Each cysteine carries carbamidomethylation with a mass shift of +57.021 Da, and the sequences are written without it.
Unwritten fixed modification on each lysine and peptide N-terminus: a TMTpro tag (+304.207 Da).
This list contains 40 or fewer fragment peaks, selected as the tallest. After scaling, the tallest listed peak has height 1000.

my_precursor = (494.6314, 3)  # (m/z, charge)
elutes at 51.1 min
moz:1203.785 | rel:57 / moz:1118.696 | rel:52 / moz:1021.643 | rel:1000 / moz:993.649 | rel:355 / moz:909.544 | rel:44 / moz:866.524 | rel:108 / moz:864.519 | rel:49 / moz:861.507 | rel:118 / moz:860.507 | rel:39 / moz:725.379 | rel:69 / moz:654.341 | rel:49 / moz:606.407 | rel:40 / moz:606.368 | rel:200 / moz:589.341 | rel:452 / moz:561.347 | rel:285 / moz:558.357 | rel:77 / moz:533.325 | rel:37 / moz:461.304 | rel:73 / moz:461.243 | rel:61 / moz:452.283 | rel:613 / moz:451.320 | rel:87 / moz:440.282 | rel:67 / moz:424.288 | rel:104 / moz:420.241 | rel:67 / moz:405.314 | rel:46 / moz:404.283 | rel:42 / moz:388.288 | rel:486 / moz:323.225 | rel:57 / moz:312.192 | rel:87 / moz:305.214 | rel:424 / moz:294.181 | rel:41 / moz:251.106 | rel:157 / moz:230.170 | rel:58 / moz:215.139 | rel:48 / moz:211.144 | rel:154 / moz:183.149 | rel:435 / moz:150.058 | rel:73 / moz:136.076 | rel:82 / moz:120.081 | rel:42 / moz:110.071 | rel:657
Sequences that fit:
1. FHKPITM (prob. 0.99)
Formula: C57[13C]14H114N12[15N]4O15S | Precursor error: +0.2 ppm | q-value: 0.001 | Measured neutral mass: 1480.872 Da | Cleavage: one end was not made by the enzyme | Order not shown by the fragments: none
Peaks accounted for: b3 = 1021.643, imm. H = 110.071, b1 = 452.283, b2 = 589.341, int PI-CO = 183.149, cleaved tag = 305.214, a3 = 993.649, a2 = 561.347, y2 = 251.106, int PI = 211.144, a1 = 424.288, int PIT = 312.192, y1 = 150.058, y4 = 461.243, b4 = 1118.696, int IT = 215.139, imm. F = 120.081, int PIT-H2O = 294.181

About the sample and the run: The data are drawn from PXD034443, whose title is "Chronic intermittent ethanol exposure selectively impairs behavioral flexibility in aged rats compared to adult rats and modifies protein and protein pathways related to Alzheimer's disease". The sample was obtained from Rattus norvegicus. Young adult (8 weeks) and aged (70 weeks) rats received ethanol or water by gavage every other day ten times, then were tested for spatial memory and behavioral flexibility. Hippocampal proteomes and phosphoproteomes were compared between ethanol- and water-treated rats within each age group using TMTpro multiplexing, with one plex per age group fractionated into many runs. Conditions of this sample: material: hippocampus; time: young adult (8 weeks old at start); tmt mix: ethanol gavage and water gavage rats; fraction: 21. The protease used was trypsin. Instrument | Q Exactive HF.